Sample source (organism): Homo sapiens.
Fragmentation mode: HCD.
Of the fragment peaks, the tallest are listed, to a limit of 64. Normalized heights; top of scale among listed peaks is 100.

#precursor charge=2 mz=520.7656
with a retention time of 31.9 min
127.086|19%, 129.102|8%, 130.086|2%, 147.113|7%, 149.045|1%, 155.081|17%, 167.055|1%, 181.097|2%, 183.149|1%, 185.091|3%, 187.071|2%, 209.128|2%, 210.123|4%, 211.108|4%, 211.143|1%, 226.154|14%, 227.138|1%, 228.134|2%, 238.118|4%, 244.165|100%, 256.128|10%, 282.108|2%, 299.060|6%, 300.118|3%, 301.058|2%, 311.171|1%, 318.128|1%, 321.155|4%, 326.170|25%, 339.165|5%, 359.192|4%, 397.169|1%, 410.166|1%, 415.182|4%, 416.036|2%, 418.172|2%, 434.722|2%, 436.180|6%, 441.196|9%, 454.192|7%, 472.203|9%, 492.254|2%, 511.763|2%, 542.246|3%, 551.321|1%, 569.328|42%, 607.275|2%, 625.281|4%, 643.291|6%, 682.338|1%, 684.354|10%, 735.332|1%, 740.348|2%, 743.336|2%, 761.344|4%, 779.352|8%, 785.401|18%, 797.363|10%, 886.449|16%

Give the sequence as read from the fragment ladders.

For the precursor at m/z 520.7656 in charge state 2+, the neutral mass is 1039.517 Da.

y ions, from the C-terminus, starting at water plus a proton (19.018):
y1 147.113: +128.095 = K
y2 244.165: +97.052 = P
y3 359.192: +115.027 = D
y5 569.328: +210.136 = perhaps L/I + P (order unknown)
y6 684.354: +115.026 = D
y7 785.401: +101.047 = T
y8 886.449: +101.048 = T
From the last y ion to the intact peptide (MH+): 154.07 = perhaps G + P (order unknown)

b series (read from the N-terminus; start 1.007, a proton):
b2 155.081: +154.074 = perhaps G + P (order unknown)
b3 256.128: +101.047 = T
b5 472.203: +216.075 = perhaps D + T, or E + S (order unknown)
b7 682.338: +210.135 = perhaps L/I + P (order unknown)
b8 797.363: +115.025 = D
Gap from the last b ion to MH+ - H2O: 225.15 = perhaps K + P (order unknown)

Together the steps give {154.074}TTD{210.135}DPK, with each open stretch written as its mass.

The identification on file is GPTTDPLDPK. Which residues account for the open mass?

GP accounts for the 154.074 gap (calc. 154.074).
PL accounts for the 210.135 gap (calc. 210.137).
Peptide mass: 1039.519 Da (calculated).

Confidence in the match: confident
Fragment matches: 127.09 -> a2+, 129.10 -> y1-H2O+, 130.09 -> y1-NH3+, 147.11 -> y1+, 155.08 -> b2+, 183.15 -> internal PL-CO, 211.14 -> internal PL, 226.15 -> y2-H2O+, 227.14 -> y2-NH3+, 228.13 -> a3+, 238.12 -> b3-H2O+, 244.17 -> y2+, 256.13 -> b3+, 300.12 -> internal TTD-H2O, 318.13 -> internal TTD, 326.17 -> internal DPL, 339.17 -> b4-H2O+, 359.19 -> y3+, 415.18 -> internal PTTD, 434.72 -> y8-H2O++, 441.20 -> internal DPLD, 454.19 -> b5-H2O+, 472.20 -> b5+, 492.25 -> y9++, 511.76 -> parent-H2O++, 551.32 -> y5-H2O+, 569.33 -> y5+, 682.34 -> b7+, 684.35 -> y6+, 779.35 -> b8-H2O+, 785.40 -> y7+, 797.36 -> b8+, 886.45 -> y8+